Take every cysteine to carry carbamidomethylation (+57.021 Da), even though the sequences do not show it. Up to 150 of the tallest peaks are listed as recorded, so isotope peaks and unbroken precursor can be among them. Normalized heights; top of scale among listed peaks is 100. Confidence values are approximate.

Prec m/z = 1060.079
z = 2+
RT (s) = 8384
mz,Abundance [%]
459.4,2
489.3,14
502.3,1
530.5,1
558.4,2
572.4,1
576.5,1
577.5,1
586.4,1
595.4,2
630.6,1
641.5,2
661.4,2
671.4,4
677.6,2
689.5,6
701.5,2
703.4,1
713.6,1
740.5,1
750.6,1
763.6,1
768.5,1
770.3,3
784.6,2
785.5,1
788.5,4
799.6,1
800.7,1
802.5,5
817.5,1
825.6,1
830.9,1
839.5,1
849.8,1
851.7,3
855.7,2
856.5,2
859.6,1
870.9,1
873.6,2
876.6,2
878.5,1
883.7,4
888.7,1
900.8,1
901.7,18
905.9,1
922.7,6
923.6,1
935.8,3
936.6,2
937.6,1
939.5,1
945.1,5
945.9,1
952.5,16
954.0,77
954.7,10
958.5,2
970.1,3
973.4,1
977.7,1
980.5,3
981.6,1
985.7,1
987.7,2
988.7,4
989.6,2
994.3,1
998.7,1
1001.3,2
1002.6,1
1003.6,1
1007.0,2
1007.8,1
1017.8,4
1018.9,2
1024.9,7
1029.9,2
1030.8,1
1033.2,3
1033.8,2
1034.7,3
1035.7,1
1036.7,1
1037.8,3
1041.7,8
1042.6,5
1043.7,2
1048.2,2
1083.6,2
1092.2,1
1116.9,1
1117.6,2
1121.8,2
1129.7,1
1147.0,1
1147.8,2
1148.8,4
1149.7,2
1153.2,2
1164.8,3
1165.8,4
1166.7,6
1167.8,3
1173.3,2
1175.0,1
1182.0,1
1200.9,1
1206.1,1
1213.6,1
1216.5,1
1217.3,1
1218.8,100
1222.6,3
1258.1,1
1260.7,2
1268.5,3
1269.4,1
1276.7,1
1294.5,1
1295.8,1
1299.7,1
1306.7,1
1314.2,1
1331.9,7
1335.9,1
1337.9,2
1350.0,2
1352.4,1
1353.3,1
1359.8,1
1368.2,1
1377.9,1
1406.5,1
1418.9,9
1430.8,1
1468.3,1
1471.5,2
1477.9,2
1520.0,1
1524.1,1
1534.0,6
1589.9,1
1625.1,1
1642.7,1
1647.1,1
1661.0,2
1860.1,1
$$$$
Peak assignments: 459.4 y4 | 851.7 y8 | 922.7 y9 +A | 1218.8 y12 +PAQ | 1331.9 y13 +L | 1418.9 y14 +S | 1534.0 y15 +D | 954.0 y18(2+) +PYL | 788.5 b7 | 901.7 b8 +L | 945.1 y18-18(2+) | 883.7 b8-18 | 873.6 a8 | 1041.7 a10 | 923.6 y9 13C
Interpretation: LVPYLDSLPAQASSFAAQLK (very strong)
Calculated mass: 2118.1361 Da; Source protein: Multidrug transporter protein MdtP (mdtP, O32182); Protein positions: 430-449; Species: Bacillus subtilis; Order not shown by the fragments: L1-V2, P3-L5, P9-Q11, S13-A16, A17-K20

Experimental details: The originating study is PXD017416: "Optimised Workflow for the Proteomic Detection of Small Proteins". The sample originates from Bacillus subtilis subsp. subtilis str. 168. Conditions of this sample: strain: 168 trp+; material: cells; extract: trypsin digest; method: LTQ Orbitrap Elite, CID. Digested with trypsin. Method used for fragmentation: CID. Expect fragment mass errors of up to 0.5 m/z.